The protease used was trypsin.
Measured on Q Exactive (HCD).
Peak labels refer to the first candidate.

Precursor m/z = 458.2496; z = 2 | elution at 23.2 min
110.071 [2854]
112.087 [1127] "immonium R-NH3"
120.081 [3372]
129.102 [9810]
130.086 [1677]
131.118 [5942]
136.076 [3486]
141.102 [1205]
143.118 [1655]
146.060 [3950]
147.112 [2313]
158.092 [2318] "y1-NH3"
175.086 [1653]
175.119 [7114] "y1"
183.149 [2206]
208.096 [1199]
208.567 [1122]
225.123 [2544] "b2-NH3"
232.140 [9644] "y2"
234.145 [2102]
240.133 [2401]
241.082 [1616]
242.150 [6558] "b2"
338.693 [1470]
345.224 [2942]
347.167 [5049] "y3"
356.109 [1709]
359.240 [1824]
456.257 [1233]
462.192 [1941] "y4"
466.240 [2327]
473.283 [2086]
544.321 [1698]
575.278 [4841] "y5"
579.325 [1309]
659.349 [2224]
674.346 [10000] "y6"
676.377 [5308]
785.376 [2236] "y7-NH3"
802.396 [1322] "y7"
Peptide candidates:
  LQVLDDGR: 99%
Modified residues: none
Molecular formula: C38H66N12O14
Calculated monoisotopic mass: 914.4821 Da
Error: +2.7 ppm
Neutral mass: 914.485 Da
Peptide ends: one end was not made by the enzyme